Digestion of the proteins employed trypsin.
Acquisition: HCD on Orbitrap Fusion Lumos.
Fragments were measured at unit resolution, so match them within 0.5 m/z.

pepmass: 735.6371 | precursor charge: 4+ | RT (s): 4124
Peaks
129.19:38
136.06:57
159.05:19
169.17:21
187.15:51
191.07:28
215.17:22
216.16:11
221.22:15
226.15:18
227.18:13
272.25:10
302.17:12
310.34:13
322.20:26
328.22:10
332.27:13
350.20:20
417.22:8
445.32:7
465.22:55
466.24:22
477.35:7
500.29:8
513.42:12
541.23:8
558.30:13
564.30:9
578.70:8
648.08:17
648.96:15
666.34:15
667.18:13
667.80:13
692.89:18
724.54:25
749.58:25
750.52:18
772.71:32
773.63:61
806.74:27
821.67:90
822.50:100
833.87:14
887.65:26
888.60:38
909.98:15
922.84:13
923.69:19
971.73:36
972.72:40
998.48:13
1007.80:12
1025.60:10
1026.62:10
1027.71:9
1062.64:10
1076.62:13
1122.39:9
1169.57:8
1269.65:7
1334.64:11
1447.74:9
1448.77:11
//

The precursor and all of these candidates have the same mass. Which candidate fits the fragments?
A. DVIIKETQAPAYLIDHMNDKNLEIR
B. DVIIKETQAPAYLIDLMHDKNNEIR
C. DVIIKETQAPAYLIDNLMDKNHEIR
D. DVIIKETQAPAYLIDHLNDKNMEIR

Select B (DVIIKETQAPAYLIDLMHDKNNEIR). The counts of b and y ions that match are 17 for A, 20 for B, 15 for C and 15 for D.

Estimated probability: 0.99
Assignments: 417.22 is y3+ +EIR | 773.63 is y6+ +KNN | 888.60 is y7+ +D | 1025.60 is y8+ +H | 578.70 is y9++ +M | 1269.65 is y10+ +L | 692.89 is y11++ +D | 749.58 is y12++ +I | 887.65 is y14++ +YL | 971.73 is y16++ +PA | 215.17 is b2+ +DV | 328.22 is b3+ +I | 350.20 is b6++ +IKE | 1026.62 is b18++ | 310.34 is b3-H2O+ | 187.15 is a2+ | 513.42 is y4-H2O+ or y8++ | 922.84 is b24+++ or y15++ | 136.06 is imm Y